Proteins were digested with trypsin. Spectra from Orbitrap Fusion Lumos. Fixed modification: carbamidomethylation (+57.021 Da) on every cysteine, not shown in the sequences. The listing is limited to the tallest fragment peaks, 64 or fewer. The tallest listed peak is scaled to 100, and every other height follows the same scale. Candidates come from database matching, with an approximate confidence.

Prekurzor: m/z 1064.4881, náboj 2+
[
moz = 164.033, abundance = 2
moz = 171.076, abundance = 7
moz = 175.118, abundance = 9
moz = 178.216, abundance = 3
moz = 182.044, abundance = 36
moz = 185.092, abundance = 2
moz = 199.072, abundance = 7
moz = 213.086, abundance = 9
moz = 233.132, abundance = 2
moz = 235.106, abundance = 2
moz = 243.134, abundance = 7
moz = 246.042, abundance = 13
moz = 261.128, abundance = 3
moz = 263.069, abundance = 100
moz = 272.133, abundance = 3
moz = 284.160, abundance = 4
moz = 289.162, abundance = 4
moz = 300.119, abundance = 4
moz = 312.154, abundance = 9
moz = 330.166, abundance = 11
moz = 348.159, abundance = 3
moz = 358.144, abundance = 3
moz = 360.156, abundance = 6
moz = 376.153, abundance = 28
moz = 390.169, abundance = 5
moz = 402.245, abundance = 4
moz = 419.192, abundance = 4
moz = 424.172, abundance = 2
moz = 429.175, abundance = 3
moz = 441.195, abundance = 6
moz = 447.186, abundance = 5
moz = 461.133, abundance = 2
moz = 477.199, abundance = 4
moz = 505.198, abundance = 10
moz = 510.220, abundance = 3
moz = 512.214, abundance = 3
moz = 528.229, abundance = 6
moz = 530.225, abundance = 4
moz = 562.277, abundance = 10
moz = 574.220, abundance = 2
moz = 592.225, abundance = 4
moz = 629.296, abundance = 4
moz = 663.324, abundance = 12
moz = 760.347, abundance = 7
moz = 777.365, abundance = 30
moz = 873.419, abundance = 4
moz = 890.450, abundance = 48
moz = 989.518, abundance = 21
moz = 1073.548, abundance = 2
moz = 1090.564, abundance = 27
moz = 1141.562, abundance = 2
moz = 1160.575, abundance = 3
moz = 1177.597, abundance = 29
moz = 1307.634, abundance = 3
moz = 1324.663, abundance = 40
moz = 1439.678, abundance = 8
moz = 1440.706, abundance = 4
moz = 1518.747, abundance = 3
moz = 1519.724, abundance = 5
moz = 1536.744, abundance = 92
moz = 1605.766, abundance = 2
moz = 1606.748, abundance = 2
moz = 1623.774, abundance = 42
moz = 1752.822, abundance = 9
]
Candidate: DM(ox)LESPDFSTVLNTCLNR (99%)
Chemical formula: C88H142N24O33S2
Calculated monoisotopic mass: 2126.9613 Da
Mass error: +0.2 ppm
Intensity explained: 85%
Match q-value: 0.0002
Measured neutral mass: 2126.962 Da
Explained peaks: 175.118 y1, 185.092 internal-SP, 199.072 b2-CH4SO, 213.086 internal-PD, 233.132 internal-M(ox)L-CO, 235.106 internal-FS, 243.134 internal-LE, 261.128 internal-M(ox)L, 263.069 b2, 272.133 y2-NH3, 289.162 y2, 300.119 internal-SPD, 312.154 b3-CH4SO, 330.166 internal-LES, 348.159 a3, 358.144 b3-H2O, 360.156 internal-PDF, 376.153 b3, 390.169 internal-M(ox)LE, 402.245 y3, 441.195 b4-CH4SO, 447.186 internal-SPDF, 477.199 a4, 505.198 b4, 528.229 b5-CH4SO, 562.277 y4, 574.220 b5-H2O, 592.225 b5, 663.324 y5, 777.365 y6, 873.419 y7-NH3, 890.450 y7, 989.518 y8, 1073.548 y9-NH3, 1090.564 y9, 1160.575 y10-NH3, 1177.597 y10, 1307.634 y11-NH3, 1324.663 y11, 1518.747 y13-H2O, 1519.724 y13-NH3, 1536.744 y13, 1605.766 y14-H2O, 1606.748 y14-NH3, 1623.774 y14, 1752.822 y15